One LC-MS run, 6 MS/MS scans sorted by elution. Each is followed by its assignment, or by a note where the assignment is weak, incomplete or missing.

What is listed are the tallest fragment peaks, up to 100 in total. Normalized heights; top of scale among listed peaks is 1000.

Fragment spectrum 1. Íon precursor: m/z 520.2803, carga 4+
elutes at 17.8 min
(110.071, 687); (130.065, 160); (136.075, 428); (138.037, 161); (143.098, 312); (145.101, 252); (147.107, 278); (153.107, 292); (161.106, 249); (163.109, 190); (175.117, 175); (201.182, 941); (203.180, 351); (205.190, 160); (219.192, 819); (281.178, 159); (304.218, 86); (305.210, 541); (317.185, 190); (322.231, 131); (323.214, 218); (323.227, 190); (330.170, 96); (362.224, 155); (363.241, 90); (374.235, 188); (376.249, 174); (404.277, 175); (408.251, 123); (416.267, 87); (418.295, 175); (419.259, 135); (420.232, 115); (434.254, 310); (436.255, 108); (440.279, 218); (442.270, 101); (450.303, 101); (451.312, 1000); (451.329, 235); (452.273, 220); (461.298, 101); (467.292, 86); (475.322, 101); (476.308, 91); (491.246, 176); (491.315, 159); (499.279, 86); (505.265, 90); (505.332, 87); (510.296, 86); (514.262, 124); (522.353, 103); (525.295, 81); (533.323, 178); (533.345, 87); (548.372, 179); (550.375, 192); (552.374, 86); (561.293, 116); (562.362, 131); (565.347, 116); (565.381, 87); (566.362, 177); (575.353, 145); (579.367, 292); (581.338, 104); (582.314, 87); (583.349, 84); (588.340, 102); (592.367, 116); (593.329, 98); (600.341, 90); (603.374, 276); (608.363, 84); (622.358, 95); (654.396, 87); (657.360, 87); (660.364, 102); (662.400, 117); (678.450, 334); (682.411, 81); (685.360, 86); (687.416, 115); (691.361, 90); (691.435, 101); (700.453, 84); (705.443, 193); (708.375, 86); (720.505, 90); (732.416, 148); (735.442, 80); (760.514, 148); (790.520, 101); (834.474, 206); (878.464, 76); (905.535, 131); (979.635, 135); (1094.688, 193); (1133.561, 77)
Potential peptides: no confident match

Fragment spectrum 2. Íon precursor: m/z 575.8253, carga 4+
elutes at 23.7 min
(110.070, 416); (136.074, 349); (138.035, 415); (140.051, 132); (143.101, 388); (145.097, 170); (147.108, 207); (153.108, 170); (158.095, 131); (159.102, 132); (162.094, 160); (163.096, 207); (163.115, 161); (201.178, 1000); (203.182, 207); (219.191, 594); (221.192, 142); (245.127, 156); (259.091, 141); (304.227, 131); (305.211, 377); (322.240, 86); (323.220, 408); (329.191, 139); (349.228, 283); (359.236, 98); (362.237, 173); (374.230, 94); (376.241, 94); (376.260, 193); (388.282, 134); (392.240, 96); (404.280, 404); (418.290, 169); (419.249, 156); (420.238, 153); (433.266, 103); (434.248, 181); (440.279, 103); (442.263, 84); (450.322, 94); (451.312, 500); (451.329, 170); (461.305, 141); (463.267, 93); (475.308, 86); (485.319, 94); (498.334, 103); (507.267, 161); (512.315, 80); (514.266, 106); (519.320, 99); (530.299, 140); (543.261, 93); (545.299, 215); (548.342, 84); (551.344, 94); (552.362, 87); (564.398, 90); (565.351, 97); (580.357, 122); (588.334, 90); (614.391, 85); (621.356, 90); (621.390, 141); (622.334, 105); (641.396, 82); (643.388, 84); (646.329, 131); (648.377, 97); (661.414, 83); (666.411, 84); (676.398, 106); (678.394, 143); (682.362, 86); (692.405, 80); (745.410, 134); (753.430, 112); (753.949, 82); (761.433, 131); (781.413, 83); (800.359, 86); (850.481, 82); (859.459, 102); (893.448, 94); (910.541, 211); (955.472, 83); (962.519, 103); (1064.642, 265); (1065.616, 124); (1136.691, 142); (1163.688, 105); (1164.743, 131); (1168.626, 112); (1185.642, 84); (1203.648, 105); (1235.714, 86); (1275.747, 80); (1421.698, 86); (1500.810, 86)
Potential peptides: not identified

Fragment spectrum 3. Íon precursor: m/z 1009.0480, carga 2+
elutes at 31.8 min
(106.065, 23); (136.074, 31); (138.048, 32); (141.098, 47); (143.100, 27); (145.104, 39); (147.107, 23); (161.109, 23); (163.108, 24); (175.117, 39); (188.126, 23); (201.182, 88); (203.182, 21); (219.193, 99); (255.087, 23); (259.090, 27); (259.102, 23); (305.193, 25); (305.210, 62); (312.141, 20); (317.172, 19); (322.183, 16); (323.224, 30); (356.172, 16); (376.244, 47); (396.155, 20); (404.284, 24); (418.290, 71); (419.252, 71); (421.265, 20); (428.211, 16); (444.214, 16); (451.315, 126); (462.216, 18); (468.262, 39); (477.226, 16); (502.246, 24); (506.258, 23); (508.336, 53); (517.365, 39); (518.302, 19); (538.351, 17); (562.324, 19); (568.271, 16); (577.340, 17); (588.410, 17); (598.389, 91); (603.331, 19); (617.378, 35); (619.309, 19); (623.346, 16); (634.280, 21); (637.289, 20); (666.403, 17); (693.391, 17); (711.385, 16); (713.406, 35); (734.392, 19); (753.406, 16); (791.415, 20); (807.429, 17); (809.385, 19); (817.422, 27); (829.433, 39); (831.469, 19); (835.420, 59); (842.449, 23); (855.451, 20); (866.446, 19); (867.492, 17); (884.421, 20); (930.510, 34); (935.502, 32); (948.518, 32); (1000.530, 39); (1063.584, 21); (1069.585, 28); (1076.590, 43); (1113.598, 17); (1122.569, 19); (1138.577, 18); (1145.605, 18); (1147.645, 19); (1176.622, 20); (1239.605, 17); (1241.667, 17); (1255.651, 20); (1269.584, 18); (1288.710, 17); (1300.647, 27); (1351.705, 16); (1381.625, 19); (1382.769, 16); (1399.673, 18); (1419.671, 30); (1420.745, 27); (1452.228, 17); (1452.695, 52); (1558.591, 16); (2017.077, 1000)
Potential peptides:
1. (+304.21)-NWETIQVEDFK(+304.21), fairly confident
Chemical formula: C78[13C]14H141N21[15N]2O27; Explained intensity: 45%
Explained peaks: 451.315: y1, 598.389: y2, 713.406: y3, 842.449: y4, 1069.585: y6, 419.252: b1, 734.392: b3, 835.420: b4, 948.518: b5, 1419.671: b9, 791.415: y10-17^2+, 817.422: b4-18, 930.510: b5-18, 577.340: a2, 807.429: a4, 1000.530: precursor-17^2+, 2017.077: precursor, 305.210: tag ion

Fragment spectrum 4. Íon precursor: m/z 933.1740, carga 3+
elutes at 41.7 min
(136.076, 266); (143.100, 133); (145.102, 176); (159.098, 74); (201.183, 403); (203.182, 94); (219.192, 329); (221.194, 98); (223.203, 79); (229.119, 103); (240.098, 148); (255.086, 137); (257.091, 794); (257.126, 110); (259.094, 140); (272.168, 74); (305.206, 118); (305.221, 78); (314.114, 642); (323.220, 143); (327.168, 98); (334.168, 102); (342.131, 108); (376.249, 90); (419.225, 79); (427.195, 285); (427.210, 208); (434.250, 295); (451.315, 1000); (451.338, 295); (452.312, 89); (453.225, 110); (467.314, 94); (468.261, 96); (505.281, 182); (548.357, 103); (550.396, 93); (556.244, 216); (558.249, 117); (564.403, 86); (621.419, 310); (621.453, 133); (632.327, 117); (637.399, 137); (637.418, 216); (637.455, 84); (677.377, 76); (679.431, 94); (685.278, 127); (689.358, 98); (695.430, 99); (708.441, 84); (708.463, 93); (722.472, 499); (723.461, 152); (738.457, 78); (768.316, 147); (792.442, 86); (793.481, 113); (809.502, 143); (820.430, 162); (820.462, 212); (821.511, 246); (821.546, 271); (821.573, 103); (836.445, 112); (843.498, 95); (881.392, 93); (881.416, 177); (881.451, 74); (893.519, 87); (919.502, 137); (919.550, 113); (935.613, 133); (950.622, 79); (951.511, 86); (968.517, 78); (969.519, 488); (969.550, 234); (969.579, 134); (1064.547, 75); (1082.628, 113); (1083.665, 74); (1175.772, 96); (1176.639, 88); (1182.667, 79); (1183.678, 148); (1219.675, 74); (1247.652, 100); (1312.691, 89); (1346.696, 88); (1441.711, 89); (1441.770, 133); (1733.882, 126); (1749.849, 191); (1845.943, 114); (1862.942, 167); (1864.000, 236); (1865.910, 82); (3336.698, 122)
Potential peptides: not identified

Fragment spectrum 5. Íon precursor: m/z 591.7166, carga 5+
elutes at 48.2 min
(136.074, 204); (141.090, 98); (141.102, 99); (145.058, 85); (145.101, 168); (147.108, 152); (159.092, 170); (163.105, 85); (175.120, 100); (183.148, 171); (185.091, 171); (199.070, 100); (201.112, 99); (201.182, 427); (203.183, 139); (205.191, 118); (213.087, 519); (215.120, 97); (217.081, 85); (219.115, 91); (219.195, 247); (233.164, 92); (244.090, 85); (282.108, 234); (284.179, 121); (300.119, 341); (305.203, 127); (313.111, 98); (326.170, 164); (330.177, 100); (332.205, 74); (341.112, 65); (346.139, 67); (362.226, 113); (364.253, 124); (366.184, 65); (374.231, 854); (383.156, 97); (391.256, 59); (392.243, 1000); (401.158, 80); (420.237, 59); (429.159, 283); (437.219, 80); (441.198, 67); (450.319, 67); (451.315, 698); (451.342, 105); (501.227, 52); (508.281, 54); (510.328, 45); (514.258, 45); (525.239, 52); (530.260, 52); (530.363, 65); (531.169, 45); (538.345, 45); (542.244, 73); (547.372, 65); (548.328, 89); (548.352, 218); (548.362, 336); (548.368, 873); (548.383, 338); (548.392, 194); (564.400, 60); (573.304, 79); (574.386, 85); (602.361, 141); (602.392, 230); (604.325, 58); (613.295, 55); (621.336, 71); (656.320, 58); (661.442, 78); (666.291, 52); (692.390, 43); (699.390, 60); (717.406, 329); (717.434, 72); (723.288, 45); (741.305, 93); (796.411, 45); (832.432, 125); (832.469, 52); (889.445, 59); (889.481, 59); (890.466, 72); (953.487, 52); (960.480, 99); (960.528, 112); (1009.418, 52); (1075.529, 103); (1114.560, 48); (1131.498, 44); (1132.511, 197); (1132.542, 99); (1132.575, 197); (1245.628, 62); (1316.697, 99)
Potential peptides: none found

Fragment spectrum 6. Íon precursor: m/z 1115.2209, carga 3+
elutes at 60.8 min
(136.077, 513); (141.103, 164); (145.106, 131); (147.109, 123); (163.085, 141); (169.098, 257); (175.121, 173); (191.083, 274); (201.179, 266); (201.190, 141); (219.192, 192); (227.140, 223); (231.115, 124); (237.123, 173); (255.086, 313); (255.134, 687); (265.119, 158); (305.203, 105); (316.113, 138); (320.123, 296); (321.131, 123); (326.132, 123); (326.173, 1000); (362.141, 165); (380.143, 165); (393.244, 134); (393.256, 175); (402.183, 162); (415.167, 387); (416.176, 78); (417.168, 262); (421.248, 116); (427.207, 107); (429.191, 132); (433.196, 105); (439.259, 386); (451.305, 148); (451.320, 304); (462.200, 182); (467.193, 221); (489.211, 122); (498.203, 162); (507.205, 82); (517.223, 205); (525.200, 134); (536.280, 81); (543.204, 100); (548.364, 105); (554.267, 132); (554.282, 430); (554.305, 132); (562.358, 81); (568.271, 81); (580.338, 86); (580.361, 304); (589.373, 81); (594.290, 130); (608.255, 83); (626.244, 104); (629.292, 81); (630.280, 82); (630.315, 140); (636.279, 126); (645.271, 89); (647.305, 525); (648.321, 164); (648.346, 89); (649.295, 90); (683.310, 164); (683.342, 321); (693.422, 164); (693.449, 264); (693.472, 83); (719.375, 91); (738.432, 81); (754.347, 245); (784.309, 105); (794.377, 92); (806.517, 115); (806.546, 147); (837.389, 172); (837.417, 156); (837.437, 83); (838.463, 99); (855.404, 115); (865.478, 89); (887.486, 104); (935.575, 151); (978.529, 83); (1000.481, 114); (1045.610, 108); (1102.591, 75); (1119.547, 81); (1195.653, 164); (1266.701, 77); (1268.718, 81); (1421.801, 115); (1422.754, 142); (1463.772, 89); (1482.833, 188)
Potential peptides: none found

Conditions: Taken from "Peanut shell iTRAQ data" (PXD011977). Species sampled: Arachis hypogaea. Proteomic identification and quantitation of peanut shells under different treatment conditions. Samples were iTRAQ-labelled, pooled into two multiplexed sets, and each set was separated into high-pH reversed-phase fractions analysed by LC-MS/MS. The sample: run type: fraction series; material: shell; extract: high-pH reversed-phase peptide fraction; itraq channels: mixed treatment conditions. The sample was digested using trypsin. Mass spectrometer: TripleTOF 5600.